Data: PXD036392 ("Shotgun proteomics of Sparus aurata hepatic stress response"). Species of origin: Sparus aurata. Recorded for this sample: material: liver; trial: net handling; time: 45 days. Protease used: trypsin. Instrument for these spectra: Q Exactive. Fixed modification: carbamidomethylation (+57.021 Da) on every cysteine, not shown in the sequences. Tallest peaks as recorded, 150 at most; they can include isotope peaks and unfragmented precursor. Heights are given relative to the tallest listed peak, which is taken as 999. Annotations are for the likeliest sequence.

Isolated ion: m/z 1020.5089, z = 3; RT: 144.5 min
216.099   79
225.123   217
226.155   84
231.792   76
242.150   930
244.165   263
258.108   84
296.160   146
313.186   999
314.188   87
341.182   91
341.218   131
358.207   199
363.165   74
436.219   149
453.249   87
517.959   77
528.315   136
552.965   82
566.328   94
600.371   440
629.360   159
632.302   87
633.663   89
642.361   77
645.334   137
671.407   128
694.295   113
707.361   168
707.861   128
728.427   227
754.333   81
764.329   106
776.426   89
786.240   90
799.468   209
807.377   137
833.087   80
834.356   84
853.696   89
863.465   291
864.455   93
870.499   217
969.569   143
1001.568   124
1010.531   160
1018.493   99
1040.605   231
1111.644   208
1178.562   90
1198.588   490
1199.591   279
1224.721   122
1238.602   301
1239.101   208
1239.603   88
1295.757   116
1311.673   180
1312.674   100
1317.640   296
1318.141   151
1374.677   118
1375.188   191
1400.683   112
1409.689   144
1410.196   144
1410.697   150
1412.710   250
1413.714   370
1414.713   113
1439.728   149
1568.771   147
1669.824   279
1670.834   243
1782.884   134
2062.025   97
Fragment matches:
  225.123 b2-NH3
  226.155 y2-H2O
  242.150 b2
  244.165 y2
  258.108 int EQ
  296.160 b3-NH3
  313.186 b3
  314.188 b3 iso1
  341.182 y3-NH3
  358.207 y3
  528.315 y5
  566.328 b6-H2O
  629.360 y6
  694.295 int PGTWDH
  776.426 y7
  863.465 y8
  1010.531 y9
  1198.588 y11
  1199.591 y11 iso1
  1238.602 y22^2
  1239.101 y22^2 iso1
  1239.603 y22^2 iso2
  1311.673 y12
  1312.674 y12 iso1
  1317.640 y24^2
  1318.141 y24^2 iso1
  1400.683 y26-H2O^2
  1409.689 y26^2
  1410.196 y26^2 iso1
  1410.697 y26^2 iso2
  1439.728 y13
  1568.771 y14
  1669.824 y15
  1670.834 y15 iso1
  1782.884 y16
Candidates, best first: {"LQALGTPGTWDHITEQIGMFSFTGLNPK": "90%"}
Modified residues: none
Elemental formula: C139H211N35O41S
Precursor mass error: -5.7 ppm
Cleavages seen: 17 of 27
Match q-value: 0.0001
Species: Sparus aurata